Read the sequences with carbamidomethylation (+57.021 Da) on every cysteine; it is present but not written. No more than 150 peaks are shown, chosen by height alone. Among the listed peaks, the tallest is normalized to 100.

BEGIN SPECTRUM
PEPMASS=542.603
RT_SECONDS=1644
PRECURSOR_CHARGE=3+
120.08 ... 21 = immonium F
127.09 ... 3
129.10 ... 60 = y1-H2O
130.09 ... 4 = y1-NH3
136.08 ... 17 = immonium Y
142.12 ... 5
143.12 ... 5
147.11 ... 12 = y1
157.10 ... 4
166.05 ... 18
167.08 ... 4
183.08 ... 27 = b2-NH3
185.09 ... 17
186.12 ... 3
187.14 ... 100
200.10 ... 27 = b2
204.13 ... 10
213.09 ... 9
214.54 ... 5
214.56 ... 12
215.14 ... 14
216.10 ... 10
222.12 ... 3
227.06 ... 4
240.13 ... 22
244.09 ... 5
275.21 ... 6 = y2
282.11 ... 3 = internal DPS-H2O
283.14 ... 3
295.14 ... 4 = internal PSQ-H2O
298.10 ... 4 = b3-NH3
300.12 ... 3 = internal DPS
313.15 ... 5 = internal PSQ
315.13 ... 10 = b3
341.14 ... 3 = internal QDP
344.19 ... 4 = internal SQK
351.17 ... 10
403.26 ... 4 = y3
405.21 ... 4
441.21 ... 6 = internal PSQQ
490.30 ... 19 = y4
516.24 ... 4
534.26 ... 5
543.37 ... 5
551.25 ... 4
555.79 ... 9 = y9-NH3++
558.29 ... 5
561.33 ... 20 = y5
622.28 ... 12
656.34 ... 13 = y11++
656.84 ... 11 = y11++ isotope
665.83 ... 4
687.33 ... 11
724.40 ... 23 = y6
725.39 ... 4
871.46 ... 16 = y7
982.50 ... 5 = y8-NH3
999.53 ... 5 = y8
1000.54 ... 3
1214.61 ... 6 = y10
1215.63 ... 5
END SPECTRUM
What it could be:
1. AQDPSQQFYASQKK (confidence 0.99)
Chemical formula: C71H108N20O24 | Matched intensity: 51% | From protein: Histidine kinase/HSP90-like ATPase domain-containing protein (DPMN_005153, A0A9D4MS56) | Residues: 670-683 | Order not fixed by the main ion series: A1-Q2, S5-Q6

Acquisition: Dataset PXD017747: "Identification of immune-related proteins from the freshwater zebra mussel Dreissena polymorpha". Material from Dreissena polymorpha was analysed. Digestion enzyme: trypsin. Instrument for these spectra: Q Exactive HF.